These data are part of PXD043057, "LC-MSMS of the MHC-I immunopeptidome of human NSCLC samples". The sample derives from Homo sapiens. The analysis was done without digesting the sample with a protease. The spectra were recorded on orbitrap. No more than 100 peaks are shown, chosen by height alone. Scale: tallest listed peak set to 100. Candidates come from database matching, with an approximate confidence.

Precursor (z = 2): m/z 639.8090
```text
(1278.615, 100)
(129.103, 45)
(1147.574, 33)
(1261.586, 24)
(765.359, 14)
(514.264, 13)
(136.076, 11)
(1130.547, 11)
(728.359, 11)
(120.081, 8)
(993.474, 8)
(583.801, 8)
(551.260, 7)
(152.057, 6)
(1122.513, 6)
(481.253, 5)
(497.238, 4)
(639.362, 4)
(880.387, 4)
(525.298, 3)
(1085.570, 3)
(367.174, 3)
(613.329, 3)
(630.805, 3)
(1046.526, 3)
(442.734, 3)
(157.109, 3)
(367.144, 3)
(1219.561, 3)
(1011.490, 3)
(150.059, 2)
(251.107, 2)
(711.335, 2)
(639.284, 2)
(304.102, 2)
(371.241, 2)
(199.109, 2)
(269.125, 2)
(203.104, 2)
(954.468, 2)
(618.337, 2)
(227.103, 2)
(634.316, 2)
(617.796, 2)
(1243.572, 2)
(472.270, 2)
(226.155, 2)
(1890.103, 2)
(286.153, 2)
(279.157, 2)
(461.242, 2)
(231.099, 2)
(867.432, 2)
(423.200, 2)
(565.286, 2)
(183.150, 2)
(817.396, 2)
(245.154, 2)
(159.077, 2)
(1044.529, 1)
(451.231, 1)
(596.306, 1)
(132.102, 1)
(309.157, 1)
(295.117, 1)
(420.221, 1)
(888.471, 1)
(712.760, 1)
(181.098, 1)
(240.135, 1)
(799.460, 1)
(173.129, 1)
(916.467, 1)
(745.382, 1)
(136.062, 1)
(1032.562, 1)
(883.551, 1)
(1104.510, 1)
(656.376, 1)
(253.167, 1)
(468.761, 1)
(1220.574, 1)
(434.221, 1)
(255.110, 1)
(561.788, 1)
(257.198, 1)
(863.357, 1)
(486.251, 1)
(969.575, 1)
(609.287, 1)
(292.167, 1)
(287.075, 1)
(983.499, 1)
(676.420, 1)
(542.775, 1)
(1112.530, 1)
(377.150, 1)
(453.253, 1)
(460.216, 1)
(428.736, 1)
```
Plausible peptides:
* REIDVDRSGTM (99%)
Formula: C50H87N17O20S
Cleavages seen: 10 of 10
Protein: Calpain-2 catalytic subunit (CAPN2, P17655)
Residues: 612-622
Organism: Homo sapiens
Stretches of unproven order: none
What each peak is:
1278.615 p
765.359 y7
514.264 b4
728.359 b6
993.474 y9
551.260 y5
1122.513 y10
497.238 y9++
880.387 y8
613.329 b5
630.805 p-H2O++
442.734 b7++
1011.490 b9-NH3
150.059 y1
251.107 y2
711.335 b6-NH3
371.241 a3
269.125 b2-NH3
954.468 b8-NH3
286.153 b2
867.432 b7-NH3
565.286 b10++
596.306 b5-NH3
1104.510 y10-H2O
434.221 b7-NH3++
863.357 y8-NH3
486.251 b8++
1112.530 b10-NH3
377.150 y4-H2O